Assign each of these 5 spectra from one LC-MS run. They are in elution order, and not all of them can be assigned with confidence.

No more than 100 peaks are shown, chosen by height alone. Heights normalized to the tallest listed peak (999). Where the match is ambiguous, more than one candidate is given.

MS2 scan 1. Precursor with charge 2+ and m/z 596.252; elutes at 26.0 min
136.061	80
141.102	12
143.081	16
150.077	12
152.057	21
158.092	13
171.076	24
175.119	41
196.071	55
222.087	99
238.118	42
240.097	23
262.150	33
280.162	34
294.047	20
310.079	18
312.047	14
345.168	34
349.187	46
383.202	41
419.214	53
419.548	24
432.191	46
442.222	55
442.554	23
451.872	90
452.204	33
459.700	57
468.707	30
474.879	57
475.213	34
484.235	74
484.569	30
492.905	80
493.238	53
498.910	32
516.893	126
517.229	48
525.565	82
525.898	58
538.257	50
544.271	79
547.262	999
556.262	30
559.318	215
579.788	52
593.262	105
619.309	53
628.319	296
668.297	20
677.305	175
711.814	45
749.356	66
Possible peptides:
1) MGRPT[+79.9663]YGSSR | tentative, 45%
2) MGRPTYGS[+79.9663]SR | speculative, 30%
Peaks accounted for (first sequence):
y1-NH3: 158.09
y1: 175.12
y2: 262.15
b3: 345.17
b4: 442.22
p-H3PO4^2: 547.26
y7-H3PO4: 749.36

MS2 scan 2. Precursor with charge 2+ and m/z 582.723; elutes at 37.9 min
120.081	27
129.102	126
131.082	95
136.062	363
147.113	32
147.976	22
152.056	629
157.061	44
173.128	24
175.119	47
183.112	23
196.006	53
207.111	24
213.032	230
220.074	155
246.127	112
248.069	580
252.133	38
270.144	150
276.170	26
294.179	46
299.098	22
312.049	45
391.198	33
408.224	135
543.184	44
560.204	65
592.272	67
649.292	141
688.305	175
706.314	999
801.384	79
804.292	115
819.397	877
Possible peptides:
1) SC[+57.0215]LGGS[+79.9663]DNFK | firm, 99%
Calculated mass: 1163.4318 Da | Matched intensity: 60% | Organism: Homo sapiens | Residues the ladder does not order: S1-C2, G4-D7
Peaks accounted for:
imm. F: 120.08
y1-H2O: 129.10
y1: 147.11
a2: 220.07
b2: 248.07
y2-H2O: 276.17
y2: 294.18
y3-NH3: 391.20
y3: 408.22
y5-H3PO4: 592.27
y6-H3PO4: 649.29
y7-H3PO4: 706.31
y7: 804.29
y8-H3PO4: 819.40

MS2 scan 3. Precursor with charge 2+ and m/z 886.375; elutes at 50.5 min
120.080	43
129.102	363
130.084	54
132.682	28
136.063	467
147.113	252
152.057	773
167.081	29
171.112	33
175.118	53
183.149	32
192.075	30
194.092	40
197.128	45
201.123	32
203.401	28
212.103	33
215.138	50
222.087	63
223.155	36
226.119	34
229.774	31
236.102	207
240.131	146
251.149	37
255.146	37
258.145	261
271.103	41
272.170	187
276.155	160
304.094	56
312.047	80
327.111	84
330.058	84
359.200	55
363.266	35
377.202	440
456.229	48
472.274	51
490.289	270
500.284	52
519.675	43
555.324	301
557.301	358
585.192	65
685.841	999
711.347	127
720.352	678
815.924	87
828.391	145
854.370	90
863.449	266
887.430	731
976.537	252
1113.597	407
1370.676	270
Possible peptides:
1) M[+15.9949]SS[+79.9663]PC[+57.0215]HIEMILTEK | good, 95%
Calculated mass: 1770.7392 Da | Matched intensity: 56% | Organism: Homo sapiens | Residues the ladder does not order: M1-S3, P4-C5
Peaks accounted for:
y1-H2O: 129.10
y1-NH3: 130.08
y1: 147.11
internal-LT-H2O: 197.13
internal-LT: 215.14
internal-HI-CO: 223.16
internal-HI: 251.15
y2-H2O: 258.15
y2: 276.16
b3-H3PO4: 304.09
y3: 377.20
y4-H2O: 472.27
y4: 490.29
b8^2: 519.68
y9^2: 557.30
b9^2: 585.19
y11^2: 685.84
y12-H3PO4^2: 720.35
y7: 863.45
y8: 976.54
y9: 1113.60
y11: 1370.68

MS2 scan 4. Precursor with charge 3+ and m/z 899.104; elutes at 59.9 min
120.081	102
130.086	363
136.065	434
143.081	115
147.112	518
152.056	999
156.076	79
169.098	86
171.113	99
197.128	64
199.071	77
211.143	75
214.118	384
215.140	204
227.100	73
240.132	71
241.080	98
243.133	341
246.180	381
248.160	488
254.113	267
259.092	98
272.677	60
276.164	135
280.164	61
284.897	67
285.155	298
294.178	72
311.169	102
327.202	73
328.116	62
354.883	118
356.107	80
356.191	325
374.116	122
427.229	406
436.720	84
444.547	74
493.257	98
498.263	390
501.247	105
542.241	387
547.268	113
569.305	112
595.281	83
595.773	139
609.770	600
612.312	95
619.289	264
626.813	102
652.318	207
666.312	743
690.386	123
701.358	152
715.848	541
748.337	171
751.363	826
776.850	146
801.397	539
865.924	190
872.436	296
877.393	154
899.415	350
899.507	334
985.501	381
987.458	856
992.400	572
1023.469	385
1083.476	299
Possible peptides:
1) AAAAAAAATM[+15.9949]ALAAPS[+79.9663]SPTPESPTMLTK | speculative, 25%
2) AAAAAAAATMALAAPSSPTPES[+79.9663]PTM[+15.9949]LTK | speculative, 25%
3) AAAAAAAATMALAAPSS[+79.9663]PTPESPTM[+15.9949]LTK | speculative, 10%
4) AAAAAAAATMALAAPSSPT[+79.9663]PESPTM[+15.9949]LTK | speculative, 10%
Peaks accounted for (first sequence):
y1-NH3: 130.09
b2: 143.08
y1: 147.11
b3: 214.12
internal-AAP: 240.13
y2: 248.16
b4: 285.16
internal-ALAA: 327.20
b5: 356.19
b6: 427.23
y9-H2O^2: 493.26
b7: 498.26
b8: 569.31
y6: 690.39
y14^2: 776.85
y9-H2O: 985.50

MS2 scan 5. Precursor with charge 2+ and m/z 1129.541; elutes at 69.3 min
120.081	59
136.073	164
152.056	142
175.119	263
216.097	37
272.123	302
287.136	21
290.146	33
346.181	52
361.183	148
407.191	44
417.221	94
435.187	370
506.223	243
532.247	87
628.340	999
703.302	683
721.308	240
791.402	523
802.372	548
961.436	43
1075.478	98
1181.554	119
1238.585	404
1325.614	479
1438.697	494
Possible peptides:
1) [+43.0058]-DLYANTVLSGGTTMYPGIADR | good, 85%
Calculated mass: 2257.0685 Da | Matched intensity: 89% | Residues the ladder does not order: D1-L2, N5-T6, G11-M14, P16-I18
Peaks accounted for:
y1: 175.12
internal-NT: 216.10
b2: 272.12
internal-ANT: 287.14
y2: 290.15
y3: 361.18
a3: 407.19
b3: 435.19
b4: 506.22
y6: 628.34
b6-H2O: 703.30
b6: 721.31
y7: 791.40
b7-H2O: 802.37
y11: 1181.55
y12: 1238.59
y13: 1325.61
y14: 1438.70

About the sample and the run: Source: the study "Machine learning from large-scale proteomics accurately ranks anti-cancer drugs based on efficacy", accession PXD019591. The biological source of the sample is Homo sapiens. Sample conditions: material: cancer cell line. Protein cleavage by trypsin. Acquisition instrument: Q Exactive Plus.